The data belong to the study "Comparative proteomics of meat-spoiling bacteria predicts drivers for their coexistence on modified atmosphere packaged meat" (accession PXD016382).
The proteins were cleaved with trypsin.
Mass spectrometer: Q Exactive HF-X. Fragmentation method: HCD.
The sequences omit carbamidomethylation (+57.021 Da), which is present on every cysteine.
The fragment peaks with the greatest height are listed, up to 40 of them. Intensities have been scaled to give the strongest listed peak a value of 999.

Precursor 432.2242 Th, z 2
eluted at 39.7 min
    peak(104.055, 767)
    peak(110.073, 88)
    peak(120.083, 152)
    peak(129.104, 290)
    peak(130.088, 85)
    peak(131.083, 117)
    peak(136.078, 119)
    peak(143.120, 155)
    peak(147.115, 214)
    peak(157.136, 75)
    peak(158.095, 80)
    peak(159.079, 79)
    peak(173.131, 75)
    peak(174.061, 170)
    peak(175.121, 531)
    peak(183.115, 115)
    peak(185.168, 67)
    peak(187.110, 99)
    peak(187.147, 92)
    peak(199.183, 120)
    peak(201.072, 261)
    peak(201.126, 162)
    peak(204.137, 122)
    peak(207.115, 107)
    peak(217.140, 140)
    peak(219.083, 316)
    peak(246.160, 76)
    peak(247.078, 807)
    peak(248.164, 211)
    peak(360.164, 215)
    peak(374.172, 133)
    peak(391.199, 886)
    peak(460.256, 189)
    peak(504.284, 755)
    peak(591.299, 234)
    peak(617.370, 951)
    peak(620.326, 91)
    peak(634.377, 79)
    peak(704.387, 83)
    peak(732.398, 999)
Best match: MDLISER
Confidence in the match: firm, 99%
PTMs: none | Formula: C35H62N10O13S | Theoretical neutral mass: 862.4219 Da | Precursor mass error: +13.9 ppm | Share of listed intensity explained: 66% | Protein's organism: Carnobacterium maltaromaticum | Order taken from the database: S5-E6
Explained peaks: Imm-M at 104.055, y1-NH3 at 158.095, internal IS-CO at 173.131, y1 at 175.121, internal IS-H2O at 183.115, internal IS at 201.126, a2 at 219.083, b2 at 247.078, b3 at 360.164, y3-NH3 at 374.172, y3 at 391.199, y4 at 504.284, y5 at 617.370, y6 at 732.398